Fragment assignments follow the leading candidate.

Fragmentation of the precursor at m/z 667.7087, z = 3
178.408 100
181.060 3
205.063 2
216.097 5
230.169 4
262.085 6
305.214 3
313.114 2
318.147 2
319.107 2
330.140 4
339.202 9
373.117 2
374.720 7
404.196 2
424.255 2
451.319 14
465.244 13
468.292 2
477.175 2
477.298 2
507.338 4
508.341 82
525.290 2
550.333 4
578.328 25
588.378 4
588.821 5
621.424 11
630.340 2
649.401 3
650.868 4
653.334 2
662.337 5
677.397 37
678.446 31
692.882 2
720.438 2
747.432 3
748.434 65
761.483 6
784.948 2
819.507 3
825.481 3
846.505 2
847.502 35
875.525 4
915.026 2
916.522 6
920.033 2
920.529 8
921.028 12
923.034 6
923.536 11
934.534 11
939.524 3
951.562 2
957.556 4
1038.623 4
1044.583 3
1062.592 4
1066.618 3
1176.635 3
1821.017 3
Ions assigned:
205.06 M(+15.99)G internal
216.10 SQ internal
262.09 NM(+15.99) internal
305.21 cleaved tag
318.15 M(+15.99)GI internal
319.11 NM(+15.99)G internal
330.14 SQN internal
451.32 y1+
465.24 b1+
477.18 SQNM(+15.99) internal
508.34 y2+
550.33 a2+
578.33 b2+
621.42 y3+
649.40 a3+
677.40 b3+
678.45 y4+
720.44 a4+
748.43 b4+
761.48 y5-CH4SO+
819.51 a5+
825.48 y5+
847.50 b5+
875.53 y6-CH4SO+
916.52 b6-H2O+
934.53 b6+
939.52 y6+
1044.58 b7-H2O+
1062.59 b7+
1176.64 b8+
Sequence: (+304.21)-C(+57.02)IVAVSQNM(+15.99)GIGK(+304.21) (prob. 99%)
Molecular formula: C73[13C]14H151N19[15N]4O25S2
Error: -0.1 ppm
Explained intensity: 63%
Bond coverage: 12 of 12
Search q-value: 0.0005
Neutral mass: 2000.104 Da
Termini: one end was not made by the enzyme
Order not shown by the fragments: none

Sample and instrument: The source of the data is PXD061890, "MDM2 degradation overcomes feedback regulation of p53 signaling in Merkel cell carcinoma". Sample origin: Homo sapiens. The proteins underwent trypsin digestion. MS/MS on Orbitrap Fusion Lumos, fragmentation by HCD.